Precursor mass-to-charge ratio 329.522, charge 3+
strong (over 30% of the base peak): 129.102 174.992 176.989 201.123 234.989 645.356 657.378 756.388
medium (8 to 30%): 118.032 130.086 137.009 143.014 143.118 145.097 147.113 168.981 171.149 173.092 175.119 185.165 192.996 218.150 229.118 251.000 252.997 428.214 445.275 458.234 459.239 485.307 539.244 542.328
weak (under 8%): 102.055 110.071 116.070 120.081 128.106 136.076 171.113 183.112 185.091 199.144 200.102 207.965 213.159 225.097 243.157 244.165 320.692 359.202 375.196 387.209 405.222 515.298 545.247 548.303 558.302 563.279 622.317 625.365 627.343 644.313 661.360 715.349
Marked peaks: {"147.113": "y1 +K", "218.150": "y2 +A", "548.303": "y5 +SKD", "645.356": "y6 +P", "213.159": "b2 +IV", "129.102": "y1-H2O", "130.086": "y1-NH3", "201.123": "y2-NH3", "627.343": "y6-H2O", "756.388": "y7-H2O", "185.165": "a2", "428.214": "int(PSKD)", "102.055": "imm(E)"}
Assignment: IVEPSKDAK
Posterior probability: 98%
PTMs: none; Calculated monoisotopic mass: 985.5444 Da; Intensity explained: 29%; Bond coverage: 5 of 8; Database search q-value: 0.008; Precursor neutral mass: 985.544 Da; Order taken from the database: I1-V2, S5-D7

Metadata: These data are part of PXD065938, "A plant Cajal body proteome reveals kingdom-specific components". Source species: Nicotiana benthamiana. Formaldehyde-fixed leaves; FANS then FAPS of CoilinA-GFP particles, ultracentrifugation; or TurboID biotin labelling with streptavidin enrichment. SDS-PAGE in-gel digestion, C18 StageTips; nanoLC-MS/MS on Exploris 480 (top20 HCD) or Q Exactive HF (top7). Recorded for this sample: material: leaf nuclear fractions and isolated Cajal bodies; extract: fluorescence-activated sorted nuclei and particles, crosslink reversed; method: label-free, Orbitrap Exploris 480, top20 HCD; pooled peak list. Digestion enzyme: trypsin. Charge deconvolution was applied to those fragments whose charge was readable.